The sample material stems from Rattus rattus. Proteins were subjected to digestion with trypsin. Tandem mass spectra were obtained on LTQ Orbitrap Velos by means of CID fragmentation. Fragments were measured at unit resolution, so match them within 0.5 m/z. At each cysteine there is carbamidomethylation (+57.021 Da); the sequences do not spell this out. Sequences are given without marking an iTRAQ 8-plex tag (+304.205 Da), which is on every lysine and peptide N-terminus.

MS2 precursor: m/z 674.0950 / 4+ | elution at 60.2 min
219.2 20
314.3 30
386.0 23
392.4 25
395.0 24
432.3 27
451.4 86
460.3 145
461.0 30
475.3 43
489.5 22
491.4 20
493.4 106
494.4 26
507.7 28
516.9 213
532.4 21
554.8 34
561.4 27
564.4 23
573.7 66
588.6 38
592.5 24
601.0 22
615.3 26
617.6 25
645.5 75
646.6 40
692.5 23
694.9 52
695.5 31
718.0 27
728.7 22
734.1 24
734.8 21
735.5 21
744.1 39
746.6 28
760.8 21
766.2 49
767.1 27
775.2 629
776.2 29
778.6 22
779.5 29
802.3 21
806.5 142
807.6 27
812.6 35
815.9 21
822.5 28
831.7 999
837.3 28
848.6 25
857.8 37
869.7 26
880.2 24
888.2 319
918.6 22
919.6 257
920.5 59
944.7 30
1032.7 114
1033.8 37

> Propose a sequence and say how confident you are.
STPTDLILCVPHLYSCLEDR
Chance of being right: 0.99

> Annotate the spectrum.
y13(2+): 831.7
y12(2+): 775.2
y14(2+): 888.2
b6: 919.6
b7(2+) or y12(3+): 516.9
b6(2+): 460.3
b5: 806.5
b7: 1032.7
b2: 493.4
y10(2+): 645.5
b6 iso1: 920.5
b2-H2O: 475.3
b7 iso1: 1033.8
y15(2+): 944.7
y6: 779.5
b5 iso1: 807.6
b2 iso1: 494.4
b1: 392.4
y4: 532.4